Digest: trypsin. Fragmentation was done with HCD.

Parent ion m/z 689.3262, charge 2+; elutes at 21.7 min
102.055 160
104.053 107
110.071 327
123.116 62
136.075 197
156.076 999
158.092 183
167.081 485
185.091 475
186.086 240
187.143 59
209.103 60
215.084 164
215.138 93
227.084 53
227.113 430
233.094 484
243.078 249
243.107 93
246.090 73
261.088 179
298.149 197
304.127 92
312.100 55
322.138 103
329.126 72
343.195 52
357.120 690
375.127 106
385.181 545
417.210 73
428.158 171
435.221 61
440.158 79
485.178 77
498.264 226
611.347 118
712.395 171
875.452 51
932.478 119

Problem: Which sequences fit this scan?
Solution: EMNAGYTLISAAH
Est. probability: 0.99

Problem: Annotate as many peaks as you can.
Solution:
| m/z | ion |
|---|---|
| 156.076 | y1 |
| 227.113 | y2 |
| 298.149 | y3 |
| 385.181 | y4 |
| 498.264 | y5 |
| 611.347 | y6 |
| 712.395 | y7 |
| 875.452 | y8 |
| 932.478 | y9 |
| 261.088 | b2 |
| 375.127 | b3 |
| 209.103 | y2-H2O |
| 243.078 | b2-H2O |
| 357.120 | b3-H2O |
| 428.158 | b4-H2O |
| 485.178 | b5-H2O |
| 102.055 | a1 |
| 233.094 | a2 |
| 158.092 | internal-NA-CO |
| 186.086 | internal-NA |
| 187.143 | internal-TL-CO |
| 215.138 | internal-TL |
| 243.107 | internal-NAG |
| 246.090 | internal-MN |
| 304.127 | internal-GYT-H2O |
| 322.138 | internal-GYT |
| 343.195 | internal-ISAA |
| 435.221 | internal-GYTL |
| 104.053 | immonium M |
| 110.071 | immonium H |
| 136.075 | immonium Y |

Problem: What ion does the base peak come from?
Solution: m/z: 156.076 | Ion: y1 | Description: the last residue (H), charge 1+